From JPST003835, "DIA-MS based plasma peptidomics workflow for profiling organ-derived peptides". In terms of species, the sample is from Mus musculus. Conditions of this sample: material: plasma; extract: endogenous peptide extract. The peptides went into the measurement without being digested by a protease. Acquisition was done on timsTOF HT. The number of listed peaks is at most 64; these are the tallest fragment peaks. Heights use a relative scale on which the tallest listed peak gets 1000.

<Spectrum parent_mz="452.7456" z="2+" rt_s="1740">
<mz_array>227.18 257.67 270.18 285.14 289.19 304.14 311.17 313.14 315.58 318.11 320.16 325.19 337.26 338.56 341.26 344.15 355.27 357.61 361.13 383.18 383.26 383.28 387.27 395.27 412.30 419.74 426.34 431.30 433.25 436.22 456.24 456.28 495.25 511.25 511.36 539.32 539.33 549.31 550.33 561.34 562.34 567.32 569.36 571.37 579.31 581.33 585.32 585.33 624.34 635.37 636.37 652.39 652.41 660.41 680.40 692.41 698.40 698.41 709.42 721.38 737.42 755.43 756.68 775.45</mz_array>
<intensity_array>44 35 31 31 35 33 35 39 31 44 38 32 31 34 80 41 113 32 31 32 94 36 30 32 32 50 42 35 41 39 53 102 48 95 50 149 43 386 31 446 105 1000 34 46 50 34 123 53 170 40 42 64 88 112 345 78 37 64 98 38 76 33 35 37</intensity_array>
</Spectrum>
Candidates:
1) EDVKLLGM 0.99
Modified residues: none; Calculated monoisotopic mass: 903.4736 Da; Bonds covered: 7 of 7; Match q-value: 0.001; Protein match: Nucleophosmin (Npm1, Q61937); Position in protein: 131-138; Species: Mus musculus; Observed mass: 903.477 Da; Order not shown by the fragments: none
Annotation: b5-H2O at 567.32, y5 at 561.34, b6-H2O at 680.40, b5 at 585.32, int KLL at 355.27, y6 at 660.41, int DVKL at 456.28, int VKL at 341.26, b7-H2O at 737.42, b6 at 698.41, int LL at 227.18, b3 at 344.15, y4 at 433.25, y3 at 320.16, y7 at 775.45, b7 at 755.43